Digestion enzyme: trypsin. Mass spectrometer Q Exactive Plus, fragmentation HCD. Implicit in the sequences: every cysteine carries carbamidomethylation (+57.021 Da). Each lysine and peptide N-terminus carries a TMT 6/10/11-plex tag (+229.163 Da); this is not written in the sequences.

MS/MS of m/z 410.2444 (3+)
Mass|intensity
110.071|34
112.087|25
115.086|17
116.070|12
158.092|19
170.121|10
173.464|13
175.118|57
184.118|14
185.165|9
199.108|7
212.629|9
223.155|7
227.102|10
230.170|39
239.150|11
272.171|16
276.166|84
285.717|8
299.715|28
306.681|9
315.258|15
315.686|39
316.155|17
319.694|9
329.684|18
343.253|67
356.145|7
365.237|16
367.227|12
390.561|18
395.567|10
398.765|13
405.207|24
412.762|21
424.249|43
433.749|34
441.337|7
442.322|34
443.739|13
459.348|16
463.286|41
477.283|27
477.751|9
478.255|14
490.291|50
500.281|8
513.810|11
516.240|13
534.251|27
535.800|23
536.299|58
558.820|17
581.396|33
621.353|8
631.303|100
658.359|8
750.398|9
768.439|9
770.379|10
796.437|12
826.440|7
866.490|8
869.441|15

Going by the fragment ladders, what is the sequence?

Precursor: m/z 410.2444; charge: 3+; neutral mass: 1227.711 Da.

y series, C-terminal end first, starting from the mass of water plus a proton (19.018):
y1 175.118: +156.100 = R
y2 276.166: +101.048 = T
y3 405.207: +129.041 = E
y4 534.251: +129.044 = E
y5 631.303: +97.052 = P
From the end of the y ladder to the whole peptide (MH+): 597.42 = a gap that this step does not resolve

b ladder, starting at 1.007 for a proton, read from the N-terminus:
b1 343.253: +342.246 = L/I with the terminal +229.16
b2 442.322: +99.069 = V

Joining the ladders at b 442.322 and y 631.303: 156.10 = R

The match is the peptide LVRPEETR. Its calculated mass is 1227.714 Da. The mass differences alone cannot distinguish L from I.

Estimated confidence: 99%
Peak annotations: imm. R-NH3 112.087 | y1-NH3 158.092 | y1 175.118 | int(PE-CO) 199.108 | int(PE) 227.102 | cleaved tag 230.170 | y2 276.166 | b3 2+ 299.715 | a1 315.258 | y5 2+ 316.155 | b1 343.253 | int(PEE) 356.145 | y3 405.207 | b5 2+ 412.762 | b2 442.322 | y7 2+ 443.739 | b6 2+ 477.283 | y4-H2O 516.240 | y4 534.251 | b3-NH3 581.396 | y5 631.303 | y6-NH3 770.379 | y7-NH3 869.441